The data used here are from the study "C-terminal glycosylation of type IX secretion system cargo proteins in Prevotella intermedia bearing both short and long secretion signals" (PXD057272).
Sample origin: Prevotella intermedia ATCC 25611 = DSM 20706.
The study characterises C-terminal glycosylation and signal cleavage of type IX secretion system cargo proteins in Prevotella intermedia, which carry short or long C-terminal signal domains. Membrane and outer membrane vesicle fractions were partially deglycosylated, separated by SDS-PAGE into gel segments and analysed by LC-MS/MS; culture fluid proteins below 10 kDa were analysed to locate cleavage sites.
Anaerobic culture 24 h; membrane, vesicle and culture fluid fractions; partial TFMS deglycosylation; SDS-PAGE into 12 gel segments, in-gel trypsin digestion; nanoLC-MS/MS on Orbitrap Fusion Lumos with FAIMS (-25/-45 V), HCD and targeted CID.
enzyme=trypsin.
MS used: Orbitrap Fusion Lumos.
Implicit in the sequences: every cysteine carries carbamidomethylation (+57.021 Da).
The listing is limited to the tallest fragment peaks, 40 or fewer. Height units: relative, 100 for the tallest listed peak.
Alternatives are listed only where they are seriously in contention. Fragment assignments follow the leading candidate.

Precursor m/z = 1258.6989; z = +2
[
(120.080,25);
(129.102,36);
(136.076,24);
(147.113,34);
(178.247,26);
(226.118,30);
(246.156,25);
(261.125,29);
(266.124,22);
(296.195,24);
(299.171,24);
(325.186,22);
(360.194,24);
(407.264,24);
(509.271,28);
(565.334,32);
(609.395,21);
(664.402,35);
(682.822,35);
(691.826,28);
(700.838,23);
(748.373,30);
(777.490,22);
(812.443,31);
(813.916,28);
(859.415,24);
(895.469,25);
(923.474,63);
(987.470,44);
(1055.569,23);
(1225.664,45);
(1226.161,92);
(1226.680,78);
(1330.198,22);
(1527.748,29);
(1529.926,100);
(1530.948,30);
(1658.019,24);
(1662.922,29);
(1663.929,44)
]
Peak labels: y14 (1529.93), b8-CH4SO (923.47), b8 (987.47), y1-H2O (129.10), y6 (664.40), y1 (147.11), y5 (565.33), b13-H2O²⁺ (748.37), int(QP) (226.12), b2 (261.13), b12-H2O²⁺ (691.83), b14²⁺ (813.92), imm. F (120.08), y3 (407.26), b3 (360.19), b3-CH4SO (296.20), b7 (859.42), b12²⁺ (700.84), b19²⁺ (1055.57), int(HQ) (266.12), y7 (777.49), y11²⁺ (609.40)
Candidate peptides:
- M(+15.99)LVTNFHQPQSTLLLLVSAFLK	firm
Modified residues: oxidation on M1
Precursor mass error: -1.6 ppm
Explained intensity: 53%
Bond coverage: 12 of 21
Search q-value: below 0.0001
Precursor neutral mass: 2515.383 Da
Order not shown by the fragments: M1-L2, T4-H7, P9-S11, S18-A19, F20-L21